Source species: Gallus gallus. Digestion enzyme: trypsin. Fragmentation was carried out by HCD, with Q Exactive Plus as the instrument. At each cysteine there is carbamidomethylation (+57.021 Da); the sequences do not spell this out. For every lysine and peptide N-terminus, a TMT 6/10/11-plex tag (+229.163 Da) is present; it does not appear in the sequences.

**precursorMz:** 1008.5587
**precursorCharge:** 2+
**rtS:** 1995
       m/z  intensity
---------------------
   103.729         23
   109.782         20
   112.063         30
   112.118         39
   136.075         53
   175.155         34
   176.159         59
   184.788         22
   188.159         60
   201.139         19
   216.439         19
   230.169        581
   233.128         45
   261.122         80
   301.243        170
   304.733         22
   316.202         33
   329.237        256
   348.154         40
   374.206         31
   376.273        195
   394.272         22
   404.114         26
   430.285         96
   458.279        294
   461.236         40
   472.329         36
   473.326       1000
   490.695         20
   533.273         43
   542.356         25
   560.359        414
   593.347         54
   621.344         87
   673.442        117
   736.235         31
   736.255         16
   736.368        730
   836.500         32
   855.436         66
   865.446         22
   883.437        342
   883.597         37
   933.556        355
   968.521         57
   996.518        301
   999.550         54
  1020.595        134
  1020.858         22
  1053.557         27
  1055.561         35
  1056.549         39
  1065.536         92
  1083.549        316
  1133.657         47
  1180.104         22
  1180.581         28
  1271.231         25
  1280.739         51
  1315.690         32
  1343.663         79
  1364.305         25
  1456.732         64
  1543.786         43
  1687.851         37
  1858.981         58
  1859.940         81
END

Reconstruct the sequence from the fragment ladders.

The uncharged mass of the precursor at m/z 1008.5587 (2+) is 2015.103 Da.

Reading the y ions from the C-terminus, with water plus a proton (19.018) as the start:
y1 376.273: +357.255 = K(+229.16)
y2 473.326: +97.053 = P
y3 560.359: +87.033 = S
y4 673.442: +113.083 = L/I
y5 836.500: +163.058 = Y
y6 933.556: +97.056 = P
y7 1020.595: +87.039 = S
y9 1280.739: +260.144 = maybe F + L/I; order not shown
Going from the last y ion to the whole peptide (MH+): 735.37 = an open gap

b ions in order from the N-terminus, measured from a proton (1.007):
b1 329.237: +328.230 = V with the terminal +229.16
b2 458.279: +129.042 = E
b3 621.344: +163.065 = Y
b4 736.368: +115.024 = D
b5 883.437: +147.069 = F
b6 996.518: +113.081 = L/I
b7 1083.549: +87.031 = S
b9 1343.663: +260.114 = maybe L/I + M(+15.99), or P + Y; order not shown
b11 1543.786: +200.123 = maybe L/I + S, or T + V; order not shown
Last b ion to MH+ minus water: 454.31 = maybe K(+229.16) + P; order not shown

The peptide in the match is VEYDFLSPYLSPK, at 2015.102 Da by calculation. The ladders do not distinguish L from I.

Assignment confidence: near certain
Annotation:
imm Y	136.075
tag ion	230.169
internal PY-CO	233.128
internal PY	261.122
a1+	301.243
b1+	329.237
internal SPY	348.154
internal PYL	374.206
y1+	376.273
a2+	430.285
b2+	458.279
internal LSPY	461.236
y2+	473.326
y3+	560.359
a3+	593.347
b3+	621.344
y4+	673.442
b4+	736.368
y5+	836.500
a5+	855.436
b5+	883.437
y6+	933.556
a6+	968.521
b6+	996.518
precursor-H2O++	999.550
y7+	1020.595
a7+	1055.561
b7-H2O+	1065.536
b7+	1083.549
y9+	1280.739
b9+	1343.663
b11+	1543.786